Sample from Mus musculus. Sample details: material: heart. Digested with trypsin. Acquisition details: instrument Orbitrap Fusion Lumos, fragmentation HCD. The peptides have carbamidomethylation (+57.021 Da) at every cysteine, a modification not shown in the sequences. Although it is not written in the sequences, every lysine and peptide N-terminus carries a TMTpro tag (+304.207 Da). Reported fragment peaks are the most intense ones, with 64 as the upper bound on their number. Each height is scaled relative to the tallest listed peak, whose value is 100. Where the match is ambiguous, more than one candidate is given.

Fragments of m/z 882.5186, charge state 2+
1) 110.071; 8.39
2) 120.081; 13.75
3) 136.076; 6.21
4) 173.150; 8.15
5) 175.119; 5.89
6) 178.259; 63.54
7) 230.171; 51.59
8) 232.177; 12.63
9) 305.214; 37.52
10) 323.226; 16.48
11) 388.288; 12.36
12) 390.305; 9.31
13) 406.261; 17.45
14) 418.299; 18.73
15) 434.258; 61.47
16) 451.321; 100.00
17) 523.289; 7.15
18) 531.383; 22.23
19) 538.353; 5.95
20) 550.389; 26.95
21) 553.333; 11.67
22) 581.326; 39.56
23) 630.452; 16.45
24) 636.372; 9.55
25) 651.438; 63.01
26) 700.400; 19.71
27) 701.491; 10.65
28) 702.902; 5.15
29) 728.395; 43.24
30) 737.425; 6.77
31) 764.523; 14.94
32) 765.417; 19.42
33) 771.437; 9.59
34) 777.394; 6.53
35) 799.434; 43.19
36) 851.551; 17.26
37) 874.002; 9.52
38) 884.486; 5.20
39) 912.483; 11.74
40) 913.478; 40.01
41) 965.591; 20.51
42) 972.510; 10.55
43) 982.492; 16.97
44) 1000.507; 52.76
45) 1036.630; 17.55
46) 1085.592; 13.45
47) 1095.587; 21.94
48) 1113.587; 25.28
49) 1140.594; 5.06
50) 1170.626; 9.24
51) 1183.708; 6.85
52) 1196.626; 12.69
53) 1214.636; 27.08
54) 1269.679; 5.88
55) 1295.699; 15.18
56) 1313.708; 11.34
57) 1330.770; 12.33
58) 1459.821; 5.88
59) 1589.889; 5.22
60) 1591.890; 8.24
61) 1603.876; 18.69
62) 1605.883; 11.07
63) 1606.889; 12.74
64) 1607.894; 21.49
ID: EFFANSITVK
Conf.: high, 99%
Mods: only the fixed ones | Elemental formula: C70[13C]14H132N14[15N]4O22 | Calculated monoisotopic mass: 1763.0115 Da | Error: +6.3 ppm | Cleavages seen: 9 of 9 | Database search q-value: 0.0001 | Organism: Mus musculus | Neutral mass: 1763.023 Da | Residues the ladder does not order: none
Annotation: 451.321 -> y1; 651.438 -> y3; 434.258 -> b1; 1000.507 -> b6; 728.395 -> b3; 799.434 -> b4; 913.478 -> b5; 581.326 -> b2; 305.214 -> whole tag; 1214.636 -> b8; 550.389 -> y2; 1113.587 -> b7; 1095.587 -> b7-H2O; 965.591 -> y6; 700.400 -> a3; 1036.630 -> y7; 406.261 -> a1; 851.551 -> y5; 982.492 -> b6-H2O; 1295.699 -> b9-H2O; 764.523 -> y4; 120.081 -> F immonium; 1085.592 -> a7; 1196.626 -> b8-H2O; 1330.770 -> y9; 553.333 -> a2; 1313.708 -> b9; 972.510 -> a6; 771.437 -> a4; 874.002 -> p-NH3²⁺; 1183.708 -> y8